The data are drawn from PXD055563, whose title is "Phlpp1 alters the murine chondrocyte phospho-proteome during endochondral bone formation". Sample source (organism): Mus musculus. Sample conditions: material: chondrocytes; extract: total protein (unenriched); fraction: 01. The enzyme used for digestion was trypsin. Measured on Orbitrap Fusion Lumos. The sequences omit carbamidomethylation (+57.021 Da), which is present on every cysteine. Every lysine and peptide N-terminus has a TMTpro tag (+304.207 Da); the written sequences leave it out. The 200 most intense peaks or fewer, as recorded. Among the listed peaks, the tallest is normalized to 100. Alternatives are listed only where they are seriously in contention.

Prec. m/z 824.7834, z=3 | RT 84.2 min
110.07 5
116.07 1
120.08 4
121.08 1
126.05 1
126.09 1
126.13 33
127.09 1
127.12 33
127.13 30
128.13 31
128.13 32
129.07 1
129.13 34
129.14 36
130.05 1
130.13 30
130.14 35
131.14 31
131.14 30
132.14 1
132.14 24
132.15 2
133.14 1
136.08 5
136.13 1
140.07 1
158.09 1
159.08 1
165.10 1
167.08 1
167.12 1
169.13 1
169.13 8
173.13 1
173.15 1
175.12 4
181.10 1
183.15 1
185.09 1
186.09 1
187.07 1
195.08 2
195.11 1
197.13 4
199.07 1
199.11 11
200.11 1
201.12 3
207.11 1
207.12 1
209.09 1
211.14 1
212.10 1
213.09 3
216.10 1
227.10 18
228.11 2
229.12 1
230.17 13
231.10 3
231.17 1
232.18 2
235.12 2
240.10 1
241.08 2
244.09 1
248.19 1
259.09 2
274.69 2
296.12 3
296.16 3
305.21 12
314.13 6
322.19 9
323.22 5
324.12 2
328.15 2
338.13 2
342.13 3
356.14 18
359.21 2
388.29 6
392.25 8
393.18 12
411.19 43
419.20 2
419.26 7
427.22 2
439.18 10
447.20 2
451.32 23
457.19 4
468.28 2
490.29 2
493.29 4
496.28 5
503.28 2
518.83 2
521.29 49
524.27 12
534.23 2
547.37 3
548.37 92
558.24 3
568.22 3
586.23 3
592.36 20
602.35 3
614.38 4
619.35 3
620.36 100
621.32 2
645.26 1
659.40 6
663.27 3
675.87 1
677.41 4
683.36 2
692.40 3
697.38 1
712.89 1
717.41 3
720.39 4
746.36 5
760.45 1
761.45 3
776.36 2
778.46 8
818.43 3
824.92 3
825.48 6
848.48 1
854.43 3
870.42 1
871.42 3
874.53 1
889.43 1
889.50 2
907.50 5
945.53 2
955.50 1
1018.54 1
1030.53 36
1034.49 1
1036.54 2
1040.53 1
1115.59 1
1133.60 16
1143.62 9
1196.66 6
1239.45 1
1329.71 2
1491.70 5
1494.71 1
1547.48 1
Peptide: SEVPPTDIPVPEETEPK, 99%
PTMs: only the fixed ones | Cleavages seen: 13 of 16 | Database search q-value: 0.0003 | Order taken from the database: P5-D7, P9-V10
Assignments:
m/z 451.32: y1
m/z 548.37: y2
m/z 274.69: y2++
m/z 677.41: y3
m/z 778.46: y4
m/z 907.50: y5
m/z 1036.54: y6
m/z 1133.60: y7
m/z 1329.71: y9
m/z 392.25: b1
m/z 521.29: b2
m/z 620.36: b3
m/z 717.41: b4
m/z 1030.53: b7
m/z 1143.62: b8
m/z 659.40: y3-H2O
m/z 760.45: y4-H2O
m/z 889.50: y5-H2O
m/z 1018.54: y6-H2O
m/z 1115.59: y7-H2O
m/z 503.28: b2-H2O
m/z 602.35: b3-H2O
m/z 493.29: a2
m/z 592.36: a3
m/z 167.12: int. PP-CO
m/z 169.13: int. VP-CO
m/z 181.10: int. PT-H2O
m/z 183.15: int. IP-CO
m/z 195.11: int. PP
m/z 197.13: int. VP
m/z 199.11: int. PT
m/z 201.12: int. EV-CO
m/z 209.09: int. PE-H2O
m/z 211.14: int. IP
m/z 213.09: int. ET-H2O
m/z 227.10: int. PE
m/z 229.12: int. EV
m/z 231.10: int. ET
m/z 241.08: int. EE-H2O
m/z 259.09: int. EE
m/z 296.12: int. PTD-H2O
m/z 296.16: int. PPT
m/z 314.13: int. PTD
m/z 328.15: int. TEP
m/z 338.13: int. PEE-H2O
m/z 356.14: int. PEE
m/z 411.19: int. PPTD
m/z 427.22: int. PTDI
m/z 457.19: int. PEET
m/z 524.27: int. PPTDI
m/z 586.23: int. PEETE
m/z 621.32: int. PPTDIP
m/z 305.21: whole tag
m/z 126.13: tag reporter
m/z 127.12: tag reporter
m/z 127.13: tag reporter
m/z 128.13: tag reporter
m/z 128.13: tag reporter
m/z 129.13: tag reporter
m/z 129.14: tag reporter
m/z 130.13: tag reporter
m/z 130.14: tag reporter
m/z 131.14: tag reporter
m/z 131.14: tag reporter
m/z 132.14: tag reporter
m/z 132.14: tag reporter
m/z 132.15: tag reporter
m/z 133.14: tag reporter
m/z 200.11: int. PT iso1
m/z 228.11: int. PE iso1